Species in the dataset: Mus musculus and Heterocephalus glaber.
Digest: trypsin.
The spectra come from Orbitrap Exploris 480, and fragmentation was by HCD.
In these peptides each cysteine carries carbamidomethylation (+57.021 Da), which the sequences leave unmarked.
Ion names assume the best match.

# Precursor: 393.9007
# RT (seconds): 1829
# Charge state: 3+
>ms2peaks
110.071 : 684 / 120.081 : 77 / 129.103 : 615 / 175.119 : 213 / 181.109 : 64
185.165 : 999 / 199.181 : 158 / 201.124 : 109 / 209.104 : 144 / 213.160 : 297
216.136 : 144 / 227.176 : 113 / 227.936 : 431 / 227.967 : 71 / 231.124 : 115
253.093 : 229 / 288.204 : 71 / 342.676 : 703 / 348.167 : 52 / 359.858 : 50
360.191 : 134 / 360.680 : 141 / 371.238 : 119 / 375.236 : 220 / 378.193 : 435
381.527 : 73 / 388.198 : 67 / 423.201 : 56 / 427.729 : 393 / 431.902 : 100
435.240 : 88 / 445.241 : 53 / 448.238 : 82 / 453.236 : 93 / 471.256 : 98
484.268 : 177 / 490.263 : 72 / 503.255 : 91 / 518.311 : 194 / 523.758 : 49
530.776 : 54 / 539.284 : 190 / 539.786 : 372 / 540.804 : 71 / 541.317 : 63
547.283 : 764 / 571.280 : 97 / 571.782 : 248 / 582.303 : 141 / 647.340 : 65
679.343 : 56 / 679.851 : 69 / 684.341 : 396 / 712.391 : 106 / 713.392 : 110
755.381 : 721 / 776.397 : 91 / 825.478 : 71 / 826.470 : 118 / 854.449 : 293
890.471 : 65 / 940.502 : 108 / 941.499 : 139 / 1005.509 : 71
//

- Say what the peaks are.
  175.12  y1 +R
288.20  y2 +L
375.24  y3 +S
490.26  y4 +N[Deamidated]
547.28  y5 +G
684.34  y6 +H
342.68  y6^2
755.38  y7 +A
378.19  y7^2
854.45  y8 +V
427.73  y8^2
484.27  y9^2 +I
213.16  b2 +VL
185.17  a2
181.11  int. AH-CO
199.18  int. LI-CO
201.12  int. SL
209.10  int. AH
227.18  int. LI
110.07  H immonium

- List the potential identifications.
  * VLIVAHGN[Deamidated]SLR, probability 99%